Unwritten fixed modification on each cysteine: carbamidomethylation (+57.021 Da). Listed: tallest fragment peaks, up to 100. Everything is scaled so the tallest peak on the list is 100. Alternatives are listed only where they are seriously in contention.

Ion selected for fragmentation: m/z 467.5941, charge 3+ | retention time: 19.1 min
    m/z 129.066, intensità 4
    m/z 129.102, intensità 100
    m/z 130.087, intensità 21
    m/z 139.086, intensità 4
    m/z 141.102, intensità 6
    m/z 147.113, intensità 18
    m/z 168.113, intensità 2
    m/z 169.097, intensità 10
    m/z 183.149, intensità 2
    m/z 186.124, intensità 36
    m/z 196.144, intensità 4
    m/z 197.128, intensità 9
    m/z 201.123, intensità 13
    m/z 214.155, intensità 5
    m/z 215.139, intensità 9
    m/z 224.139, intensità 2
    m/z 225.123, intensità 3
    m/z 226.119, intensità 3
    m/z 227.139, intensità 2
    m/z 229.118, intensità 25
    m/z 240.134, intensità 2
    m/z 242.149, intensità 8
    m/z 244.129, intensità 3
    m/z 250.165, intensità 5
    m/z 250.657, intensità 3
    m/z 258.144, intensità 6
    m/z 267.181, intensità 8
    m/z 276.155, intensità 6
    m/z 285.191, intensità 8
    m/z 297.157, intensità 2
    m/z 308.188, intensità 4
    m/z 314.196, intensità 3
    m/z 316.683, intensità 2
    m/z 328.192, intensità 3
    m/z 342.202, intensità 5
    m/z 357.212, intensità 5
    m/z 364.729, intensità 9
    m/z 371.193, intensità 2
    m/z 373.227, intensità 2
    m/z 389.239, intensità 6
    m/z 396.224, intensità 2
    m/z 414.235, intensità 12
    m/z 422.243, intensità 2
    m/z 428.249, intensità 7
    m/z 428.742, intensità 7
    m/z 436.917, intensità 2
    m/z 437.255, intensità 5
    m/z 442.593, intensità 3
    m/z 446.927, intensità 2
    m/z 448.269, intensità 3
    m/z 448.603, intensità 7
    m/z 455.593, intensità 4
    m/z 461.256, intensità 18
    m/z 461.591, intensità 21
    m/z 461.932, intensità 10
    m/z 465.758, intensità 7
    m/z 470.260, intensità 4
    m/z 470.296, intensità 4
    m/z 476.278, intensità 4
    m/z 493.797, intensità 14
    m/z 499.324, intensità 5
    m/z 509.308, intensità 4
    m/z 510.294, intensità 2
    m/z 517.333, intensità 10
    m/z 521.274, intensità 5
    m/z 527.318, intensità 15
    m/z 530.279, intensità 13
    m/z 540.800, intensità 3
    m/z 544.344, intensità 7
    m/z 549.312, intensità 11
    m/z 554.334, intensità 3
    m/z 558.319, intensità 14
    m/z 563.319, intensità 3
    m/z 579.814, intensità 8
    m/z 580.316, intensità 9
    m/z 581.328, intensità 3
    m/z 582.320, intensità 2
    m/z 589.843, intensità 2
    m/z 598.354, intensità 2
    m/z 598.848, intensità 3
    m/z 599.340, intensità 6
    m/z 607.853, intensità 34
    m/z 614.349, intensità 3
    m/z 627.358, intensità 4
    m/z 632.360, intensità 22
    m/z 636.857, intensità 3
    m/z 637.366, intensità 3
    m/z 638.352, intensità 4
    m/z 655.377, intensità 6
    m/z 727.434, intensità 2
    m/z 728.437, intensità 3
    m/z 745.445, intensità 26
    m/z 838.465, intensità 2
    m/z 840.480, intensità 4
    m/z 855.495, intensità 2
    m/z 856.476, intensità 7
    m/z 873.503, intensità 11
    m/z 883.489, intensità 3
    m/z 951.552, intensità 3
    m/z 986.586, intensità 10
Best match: GEVEIQLDKIEK
Est. probability: 0.99
Modified residues: none
Molecular formula: C61H105N15O22
Calculated mass: 1399.7559 Da
Explained intensity: 52%
Cleavages seen: 10 of 11
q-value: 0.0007
Residues the ladder does not order: G1-E2
Peak annotations:
mz,ion
129.102,y1-H2O
130.087,y1-NH3
147.113,y1
250.165,y4-H2O++
250.657,y4-NH3++
258.144,a3
276.155,y2
316.683,y5++
342.202,internal VEI
357.212,internal LDK
371.193,internal EIQ
373.227,y6++
389.239,y3
428.249,y7-H2O++
428.742,y7-NH3++
437.255,y7++
461.591,p-H2O+++
470.260,internal VEIQ
470.296,internal LDKI
493.797,y8++
499.324,y4-H2O
517.333,y4
549.312,y9-H2O++
558.319,y9++
598.848,y10-H2O++
599.340,y10-NH3++
607.853,y10++
614.349,y5-H2O
632.360,y5
727.434,y6-H2O
745.445,y6
855.495,y7-H2O
856.476,y7-NH3
873.503,y7
986.586,y8

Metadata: Sample details: material: biological traces on historical clothing; extract: SDS-PAGE single band, trypsin digest. Proteolysis: trypsin. The instrument was Orbitrap Astral.